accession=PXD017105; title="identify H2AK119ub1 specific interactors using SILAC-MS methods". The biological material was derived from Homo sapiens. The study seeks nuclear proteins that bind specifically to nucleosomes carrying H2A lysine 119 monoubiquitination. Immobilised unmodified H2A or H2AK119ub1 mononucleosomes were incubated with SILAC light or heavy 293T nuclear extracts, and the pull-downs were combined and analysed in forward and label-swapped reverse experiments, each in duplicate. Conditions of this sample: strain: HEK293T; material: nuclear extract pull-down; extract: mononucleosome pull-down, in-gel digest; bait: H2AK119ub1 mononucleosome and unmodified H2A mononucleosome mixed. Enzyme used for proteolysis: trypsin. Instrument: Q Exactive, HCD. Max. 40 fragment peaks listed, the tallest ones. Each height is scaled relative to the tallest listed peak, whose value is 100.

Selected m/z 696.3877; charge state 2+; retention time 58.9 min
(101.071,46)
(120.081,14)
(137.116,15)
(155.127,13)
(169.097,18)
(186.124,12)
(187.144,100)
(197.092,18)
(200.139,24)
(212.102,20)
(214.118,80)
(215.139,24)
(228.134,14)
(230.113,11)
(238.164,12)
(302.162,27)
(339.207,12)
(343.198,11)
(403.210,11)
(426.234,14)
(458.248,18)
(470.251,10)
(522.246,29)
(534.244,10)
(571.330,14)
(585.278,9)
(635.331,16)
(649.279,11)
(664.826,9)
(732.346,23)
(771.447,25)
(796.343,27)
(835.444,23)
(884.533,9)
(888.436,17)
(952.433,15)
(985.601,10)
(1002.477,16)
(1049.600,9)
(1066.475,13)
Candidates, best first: {"TLQTISLLGYM(+15.99)K(+8.01)": 0.99}
Modified residues: oxidation on M11 and a heavy SILAC label on K12
Chemical formula: C56[13C]6H106N12[15N]2O19S
Precursor mass error: -0.9 ppm
Matched intensity: 49%
Cleavages seen: 7 of 11
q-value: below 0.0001
Source protein: SWI/SNF-related matrix-associated actin-dependent regulator of chromatin subfamily A member 5 (SMARCA5, O60264)
Position in protein: 212-223
Taxon: Homo sapiens
Order not fixed by the main ion series: T1-L2, T4-I5, S6-L7, G9-Y10
Ions assigned:
101.071: immonium Q
137.116: y1-H2O
155.127: y1
187.144: a2
215.139: b2
238.164: y2-CH4SO
302.162: y2
343.198: b3
426.234: b4-H2O
458.248: y4-CH4SO
522.246: y4
571.330: y5-CH4SO
635.331: y5
771.447: y7-CH4SO
835.444: y7
884.533: y8-CH4SO